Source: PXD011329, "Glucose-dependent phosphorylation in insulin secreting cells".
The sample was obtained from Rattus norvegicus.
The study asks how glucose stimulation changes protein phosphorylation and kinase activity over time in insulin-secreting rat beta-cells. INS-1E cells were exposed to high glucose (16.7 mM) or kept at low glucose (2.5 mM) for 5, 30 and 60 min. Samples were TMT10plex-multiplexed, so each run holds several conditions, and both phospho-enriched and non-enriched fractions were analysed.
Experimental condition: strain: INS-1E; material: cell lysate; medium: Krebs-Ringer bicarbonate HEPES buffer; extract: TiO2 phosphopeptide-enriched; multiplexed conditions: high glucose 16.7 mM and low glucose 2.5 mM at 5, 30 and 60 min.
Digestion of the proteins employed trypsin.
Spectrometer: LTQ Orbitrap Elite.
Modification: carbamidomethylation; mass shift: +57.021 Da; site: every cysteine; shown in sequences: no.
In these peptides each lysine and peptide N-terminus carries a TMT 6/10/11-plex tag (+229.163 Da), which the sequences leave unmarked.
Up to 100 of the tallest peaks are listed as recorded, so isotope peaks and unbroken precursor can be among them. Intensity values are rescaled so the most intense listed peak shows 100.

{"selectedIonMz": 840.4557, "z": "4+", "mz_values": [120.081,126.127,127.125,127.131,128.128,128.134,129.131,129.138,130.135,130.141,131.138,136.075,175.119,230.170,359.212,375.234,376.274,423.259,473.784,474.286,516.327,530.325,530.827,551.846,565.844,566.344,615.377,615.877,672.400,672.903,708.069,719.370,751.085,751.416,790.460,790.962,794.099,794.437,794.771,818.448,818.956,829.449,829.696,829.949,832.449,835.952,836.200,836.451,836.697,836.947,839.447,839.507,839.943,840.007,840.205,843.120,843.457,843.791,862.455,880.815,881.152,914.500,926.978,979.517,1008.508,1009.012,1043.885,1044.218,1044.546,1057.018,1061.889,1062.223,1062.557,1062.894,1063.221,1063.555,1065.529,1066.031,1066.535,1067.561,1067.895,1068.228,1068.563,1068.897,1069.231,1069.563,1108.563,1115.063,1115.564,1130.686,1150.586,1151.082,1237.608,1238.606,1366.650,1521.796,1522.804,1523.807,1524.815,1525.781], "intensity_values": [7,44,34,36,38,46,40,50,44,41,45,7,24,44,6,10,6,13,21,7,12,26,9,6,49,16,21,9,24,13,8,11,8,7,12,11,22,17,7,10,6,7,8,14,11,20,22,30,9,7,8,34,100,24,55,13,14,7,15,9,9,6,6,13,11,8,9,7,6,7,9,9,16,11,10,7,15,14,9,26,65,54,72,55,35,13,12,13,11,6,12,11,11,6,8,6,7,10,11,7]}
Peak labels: 175.119 -> y1; 375.234 -> y3; 719.370 -> y6; 832.449 -> y7; 979.517 -> y8; 1108.563 -> y9; 1237.608 -> y10; 1366.650 -> y11; 862.455 -> y12++; 926.978 -> y13++; 1008.508 -> y14++; 1065.529 -> y15++; 1115.063 -> y16++; 1150.586 -> y17++; 359.212 -> b1; 423.259 -> b3++; 473.784 -> b4++; 530.325 -> b5++; 1130.686 -> b6; 565.844 -> b6++; 615.377 -> b7++; 672.400 -> b8++; 818.448 -> b10++; 708.069 -> b12+++; 751.085 -> b13+++; 794.099 -> b14+++; 843.120 -> b15+++; 880.815 -> b16+++; 914.500 -> b17+++; 1057.018 -> y15-NH3++; 835.952 -> prec-H2O++++; 836.200 -> prec-NH3++++; 120.081 -> Imm-F; 136.075 -> Imm-Y; 230.170 -> cleaved tag; 126.127 -> tag reporter; 127.125 -> tag reporter; 127.131 -> tag reporter; 128.128 -> tag reporter; 128.134 -> tag reporter; 129.131 -> tag reporter; 129.138 -> tag reporter; 130.135 -> tag reporter; 130.141 -> tag reporter; 131.138 -> tag reporter; 474.286 -> b4++ isotope; 530.827 -> b5++ isotope; 566.344 -> b6++ isotope; 615.877 -> b7++ isotope; 672.903 -> b8++ isotope; 751.416 -> b13+++ isotope; 794.437 -> b14+++ isotope; 794.771 -> b14+++ 2nd isotope; 818.956 -> b10++ isotope; 836.451 -> prec-NH3++++ isotope; 836.697 -> prec-NH3++++ 2nd isotope; 836.947 -> prec-NH3++++ 3rd isotope; 843.457 -> b15+++ isotope; 843.791 -> b15+++ 2nd isotope; 881.152 -> b16+++ isotope; 1009.012 -> y14++ isotope; 1066.031 -> y15++ isotope; 1066.535 -> y15++ 2nd isotope; 1115.564 -> y16++ isotope; 1151.082 -> y17++ isotope; 1238.606 -> y10 isotope
Top hit: EKETLAVNYEKEEEFLTNELSR
Posterior probability: 0.99
Modified residues: only the fixed ones; Elemental formula: C140[13C]12H243N32[15N]3O49; Precursor error: +0.7 ppm; Intensity explained: 61%; Backbone bonds with an ion: 18 of 21; From protein: Coiled-coil domain containing 6 (Ccdc6, D4AEK9); Location: 119-140; Neutral mass: 3357.794 Da